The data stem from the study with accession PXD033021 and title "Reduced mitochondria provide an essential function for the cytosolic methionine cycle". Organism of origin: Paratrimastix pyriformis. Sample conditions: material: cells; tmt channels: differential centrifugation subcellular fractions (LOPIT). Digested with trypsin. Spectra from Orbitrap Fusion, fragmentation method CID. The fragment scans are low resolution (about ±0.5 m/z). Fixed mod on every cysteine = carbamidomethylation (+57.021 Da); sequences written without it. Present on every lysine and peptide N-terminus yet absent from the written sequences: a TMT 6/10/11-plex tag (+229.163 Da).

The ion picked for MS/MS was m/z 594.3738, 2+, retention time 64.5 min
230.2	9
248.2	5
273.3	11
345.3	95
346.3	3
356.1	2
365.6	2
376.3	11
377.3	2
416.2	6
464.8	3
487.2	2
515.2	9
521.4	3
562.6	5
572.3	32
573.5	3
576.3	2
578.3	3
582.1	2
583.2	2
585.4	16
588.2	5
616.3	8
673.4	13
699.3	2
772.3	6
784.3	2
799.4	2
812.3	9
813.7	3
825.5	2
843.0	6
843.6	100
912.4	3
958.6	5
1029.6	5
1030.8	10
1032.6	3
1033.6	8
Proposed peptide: N[Deamidated]AVTPVK (secure, 99%)
Calculated mass: 1186.7327 Da | Intensity explained: 74% | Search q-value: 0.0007 | Protein match: Cysteine proteinase 3 (PAPYR_4422, A0ABQ8UKC4) | Protein positions: 117-123 | Neutral mass: 1186.733 Da
Assigned peaks: 843.6 y6; 345.3 b1; 572.3 y3; 585.4 prec-H2O 2+; 673.4 y4; 376.3 y1; 812.3 b6; 515.2 b3; 616.3 b4; 416.2 b2; 573.5 y3 iso1; 825.5 y6-H2O; 487.2 a3; 377.3 y1 iso1